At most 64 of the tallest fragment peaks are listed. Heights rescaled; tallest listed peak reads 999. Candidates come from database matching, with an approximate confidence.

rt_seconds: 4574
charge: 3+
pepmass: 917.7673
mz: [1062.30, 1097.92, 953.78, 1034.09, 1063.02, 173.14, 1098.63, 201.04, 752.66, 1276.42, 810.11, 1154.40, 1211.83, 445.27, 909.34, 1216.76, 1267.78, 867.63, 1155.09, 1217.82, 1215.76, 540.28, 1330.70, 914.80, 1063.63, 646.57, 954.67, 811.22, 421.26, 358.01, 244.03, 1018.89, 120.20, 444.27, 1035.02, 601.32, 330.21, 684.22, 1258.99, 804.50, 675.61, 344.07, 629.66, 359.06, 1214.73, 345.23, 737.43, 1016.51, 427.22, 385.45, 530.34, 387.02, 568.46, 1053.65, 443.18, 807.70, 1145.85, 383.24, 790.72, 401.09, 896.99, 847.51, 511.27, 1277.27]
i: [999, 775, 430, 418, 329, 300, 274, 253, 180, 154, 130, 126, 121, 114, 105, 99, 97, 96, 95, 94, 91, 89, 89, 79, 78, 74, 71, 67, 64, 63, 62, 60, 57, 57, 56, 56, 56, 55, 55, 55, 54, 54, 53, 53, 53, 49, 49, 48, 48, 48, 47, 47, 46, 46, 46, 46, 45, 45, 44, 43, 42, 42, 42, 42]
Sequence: TVEDLAGC(+57.02)ATDDLVGYTEGRGPEAVR, 0.99
Molecular formula: C114H183N33O44S
Monoisotopic mass: 2750.2817 Da
Mass error: -0.6 ppm
Explained intensity: 57%
Cleavages seen: 10 of 25
Source protein: Transcription termination/antitermination protein NusA (nusA, A0A2N9AQV6)
Protein's organism: Methylorubrum extorquens
Precursor neutral mass: 2750.280 Da
Residues the ladder does not order: T1-V2, A6-C8, A9-T10, L13-V14, G15-E18, G19-R26
What each peak is: 421.26 y8(2+); 646.57 y12(2+); 752.66 y14(2+); 810.11 y15(2+); 867.63 y16(2+); 953.78 y18(2+); 1097.92 y21(2+); 1154.40 y22(2+); 1211.83 y23(2+); 1276.42 y24(2+); 201.04 b2; 330.21 b3; 445.27 b4; 1216.76 y11-H2O; 427.22 b4-H2O; 540.28 b5-H2O; 173.14 a2; 601.32 a6; 909.34 y17-H2O(2+) or y17-NH3(2+); 1062.30 y20(2+) or b20(2+); 1217.82 y11-H2O 13C

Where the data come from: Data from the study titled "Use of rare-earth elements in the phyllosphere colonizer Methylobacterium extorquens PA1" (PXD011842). The sample was prepared from Methylorubrum extorquens PA1. Conditions of this sample: strain: PA1; material: bacterial cells. Proteins were subjected to digestion with trypsin. The peptide ions were fragmented by HCD; the mass spectrometer was Orbitrap Fusion. Low-resolution MS/MS; allow 0.5 m/z on fragment masses.